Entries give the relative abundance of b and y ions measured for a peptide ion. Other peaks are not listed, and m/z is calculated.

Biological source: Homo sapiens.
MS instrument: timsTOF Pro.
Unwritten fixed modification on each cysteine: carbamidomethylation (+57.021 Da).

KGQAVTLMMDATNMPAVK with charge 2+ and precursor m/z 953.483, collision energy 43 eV
(314.18 842) b3,(385.22 970) b4,(414.27 999) y4,(484.29 628) b5,(545.31 285) y5,(585.34 157) b6,(659.35 442) y6,(698.42 899) b7,(760.40 143) y7,(829.46 542) b8,
(831.44 314) y8,(946.47 328) y9,(960.50 557) b9,(1075.53 685) b10,(1077.51 314) y10,(1146.56 400) b11,(1208.55 143) y11,(1492.70 300) b14

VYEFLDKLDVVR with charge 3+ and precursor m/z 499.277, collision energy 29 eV
(274.19 468) y2,(373.26 512) y3,(392.18 696) b3,(422.75 386) y7 2+,(479.29 196) y8 2+,(488.28 183) y4,(539.25 158) b4,(552.82 209) y9 2+,(601.37 645) y5,(617.35 999) y10 2+,
(698.88 240) y11 2+,(729.46 689) y6,(844.49 544) y7,(895.46 430) b7,(957.57 272) y8,(1104.64 303) y9

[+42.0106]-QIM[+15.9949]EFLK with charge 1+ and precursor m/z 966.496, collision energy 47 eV
(260.20 511) y2,(407.27 976) y3,(431.20 775) b3,(536.31 380) y4,(560.24 999) b4,(707.31 991) b5,(820.39 403) b6

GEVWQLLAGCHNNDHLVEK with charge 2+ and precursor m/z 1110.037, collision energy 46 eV
(488.31 215) y4,(625.37 490) y5,(826.45 431) b7,(897.48 509) b8,(1322.59 999) y11,(1393.63 509) y12

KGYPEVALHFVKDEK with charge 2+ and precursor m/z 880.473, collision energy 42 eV
(276.16 632) y2,(349.19 316) b3,(391.18 658) y3,(519.28 443) y4,(575.28 266) b5,(618.35 771) y5,(674.35 417) b6,(745.39 999) b7,(765.41 582) y6,(858.47 569) b8,
(902.47 291) y7,(1142.60 266) b10,(1185.66 126) y10,(1241.67 253) b11

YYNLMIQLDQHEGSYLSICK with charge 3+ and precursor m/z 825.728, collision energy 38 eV
(307.14 285) y2,(327.13 231) b2,(392.21 401) y6 2+,(420.23 265) y3,(441.18 659) b3,(507.26 449) y4,(554.26 340) b4,(597.28 360) y10 2+,(685.30 347) b5,(718.83 82) y12 2+,
(775.37 272) y13 2+,(783.41 163) y6,(798.39 163) b6,(803.37 503) b13 2+,(839.40 591) y14 2+,(895.94 646) y15 2+,(961.46 999) y16 2+,(1018.00 530) y17 2+,(1056.50 136) y9,(1075.02 150) y18 2+,
(1193.56 374) y10,(1436.65 251) y12